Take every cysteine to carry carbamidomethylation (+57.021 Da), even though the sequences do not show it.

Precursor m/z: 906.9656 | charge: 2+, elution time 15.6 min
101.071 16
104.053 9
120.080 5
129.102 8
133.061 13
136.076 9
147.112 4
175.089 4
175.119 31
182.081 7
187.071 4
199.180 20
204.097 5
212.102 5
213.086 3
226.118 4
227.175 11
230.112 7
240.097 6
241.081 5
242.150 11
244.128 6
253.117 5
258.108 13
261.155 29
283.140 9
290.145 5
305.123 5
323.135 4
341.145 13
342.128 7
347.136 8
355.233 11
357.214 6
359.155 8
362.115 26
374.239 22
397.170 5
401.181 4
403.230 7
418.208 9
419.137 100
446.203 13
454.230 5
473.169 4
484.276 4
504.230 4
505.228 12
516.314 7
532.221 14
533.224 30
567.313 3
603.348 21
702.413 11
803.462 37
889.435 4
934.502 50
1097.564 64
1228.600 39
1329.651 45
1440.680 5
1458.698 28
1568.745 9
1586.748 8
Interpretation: LLQETMYMTVSIIDR (99%)
Molecular formula: C79H133N19O25S2
Error: +0.3 ppm
Share of listed intensity explained: 56%
Neutral mass: 1811.917 Da
Ions assigned:
101.071 16 imm. Q
104.053 9 imm. M
120.080 5 unknown
129.102 8 unknown
133.061 13 unknown
136.076 9 imm. Y
147.112 4 unknown
175.089 4 unknown
175.119 31 y1
182.081 7 unknown
187.071 4 unknown
199.180 20 a2
204.097 5 unknown
212.102 5 unknown
213.086 3 unknown
226.118 4 unknown
227.175 11 b2
230.112 7 internal-QE-CO
240.097 6 internal-QE-H2O
241.081 5 unknown
242.150 11 internal-LQ
244.128 6 unknown
253.117 5 unknown
258.108 13 internal-QE
261.155 29 unknown
283.140 9 unknown
290.145 5 y2
305.123 5 unknown
323.135 4 unknown
341.145 13 internal-QET-H2O
342.128 7 unknown
347.136 8 unknown
355.233 11 b3
357.214 6 unknown
359.155 8 internal-QET
362.115 26 unknown
374.239 22 unknown
397.170 5 unknown
401.181 4 unknown
403.230 7 y3
418.208 9 unknown
419.137 100 unknown
446.203 13 unknown
454.230 5 unknown
473.169 4 unknown
484.276 4 b4
504.230 4 unknown
505.228 12 unknown
516.314 7 y4
532.221 14 unknown
533.224 30 unknown
567.313 3 b5-H2O
603.348 21 y5
702.413 11 y6
803.462 37 y7
889.435 4 unknown
934.502 50 y8
1097.564 64 y9
1228.600 39 y10
1329.651 45 y11
1440.680 5 y12-H2O
1458.698 28 y12
1568.745 9 y13-H2O
1586.748 8 y13

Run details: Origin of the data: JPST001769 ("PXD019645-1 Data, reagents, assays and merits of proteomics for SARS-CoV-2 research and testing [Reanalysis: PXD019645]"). Digestion: trypsin. Instrument | Orbitrap Fusion Lumos.